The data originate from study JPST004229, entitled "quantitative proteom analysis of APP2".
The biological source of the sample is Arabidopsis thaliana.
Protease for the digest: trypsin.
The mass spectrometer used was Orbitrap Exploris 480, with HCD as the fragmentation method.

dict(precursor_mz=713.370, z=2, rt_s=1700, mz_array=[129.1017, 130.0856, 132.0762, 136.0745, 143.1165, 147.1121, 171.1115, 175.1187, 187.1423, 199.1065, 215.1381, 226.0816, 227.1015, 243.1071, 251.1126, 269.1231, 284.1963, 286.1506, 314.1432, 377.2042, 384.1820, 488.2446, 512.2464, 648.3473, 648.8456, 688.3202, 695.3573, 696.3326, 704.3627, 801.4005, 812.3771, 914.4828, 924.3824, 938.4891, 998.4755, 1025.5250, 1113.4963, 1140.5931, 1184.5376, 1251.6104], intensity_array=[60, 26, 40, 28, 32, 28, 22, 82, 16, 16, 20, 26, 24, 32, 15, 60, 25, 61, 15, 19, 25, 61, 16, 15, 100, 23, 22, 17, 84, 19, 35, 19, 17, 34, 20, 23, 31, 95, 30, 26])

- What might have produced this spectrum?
  ERPELLAESPER
Conf.: high, 99%

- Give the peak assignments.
  * 175.1187 = y1
* 488.2446 = y4
* 688.3202 = y6
* 801.4005 = y7
* 914.4828 = y8
* 1140.5931 = y10
* 648.8456 = y11++
* 286.1506 = b2
* 512.2464 = b4
* 938.4891 = b8
* 1025.5250 = b9
* 1251.6104 = b11
* 384.1820 = y3-NH3
* 269.1231 = b2-NH3
* 704.3627 = precursor-H2O++
* 199.1065 = internal-PE-CO
* 227.1015 = internal-PE

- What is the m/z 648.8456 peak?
  m/z 648.8456 represents y11++, namely the last 11 residues (RPELLAESPER), charge 2+.

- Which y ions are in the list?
  y1, y4, y6, y7, y8, y10 and y11.